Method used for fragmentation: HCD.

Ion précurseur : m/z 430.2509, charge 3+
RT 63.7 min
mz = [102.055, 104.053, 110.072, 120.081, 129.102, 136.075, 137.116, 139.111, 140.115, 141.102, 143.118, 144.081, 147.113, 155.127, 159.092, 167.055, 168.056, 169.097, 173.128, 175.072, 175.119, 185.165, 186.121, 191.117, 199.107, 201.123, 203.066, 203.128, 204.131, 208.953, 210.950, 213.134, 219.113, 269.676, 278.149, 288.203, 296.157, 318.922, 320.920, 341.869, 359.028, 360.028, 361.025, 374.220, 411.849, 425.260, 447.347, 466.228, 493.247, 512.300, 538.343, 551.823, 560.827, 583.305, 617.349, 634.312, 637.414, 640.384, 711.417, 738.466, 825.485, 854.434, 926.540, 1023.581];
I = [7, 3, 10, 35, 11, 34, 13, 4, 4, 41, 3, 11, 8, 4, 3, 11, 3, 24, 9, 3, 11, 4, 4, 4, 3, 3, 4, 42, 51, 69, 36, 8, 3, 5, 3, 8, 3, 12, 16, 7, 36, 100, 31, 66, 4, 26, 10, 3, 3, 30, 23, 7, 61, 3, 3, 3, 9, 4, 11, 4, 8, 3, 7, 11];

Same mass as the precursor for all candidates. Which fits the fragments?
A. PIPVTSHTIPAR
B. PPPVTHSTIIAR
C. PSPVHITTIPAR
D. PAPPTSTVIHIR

Answer: D (PAPPTSTVIHIR). The b and y ion matches total 1 for A, 1 for B, 1 for C and 13 for D.

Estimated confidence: near certain
Peaks accounted for:
m/z 175.119: y_1
m/z 288.203: y_2
m/z 425.260: y_3
m/z 213.134: y_3^2+
m/z 538.343: y_4
m/z 269.676: y_4^2+
m/z 637.414: y_5
m/z 738.466: y_6
m/z 825.485: y_7
m/z 926.540: y_8
m/z 512.300: y_9^2+
m/z 341.869: y_9^3+
m/z 560.827: y_10^2+
m/z 374.220: y_10^3+
m/z 169.097: b_2
m/z 551.823: y_10-18^2+
m/z 141.102: a_2
m/z 583.305: int. PPTSTV
m/z 110.072: H immonium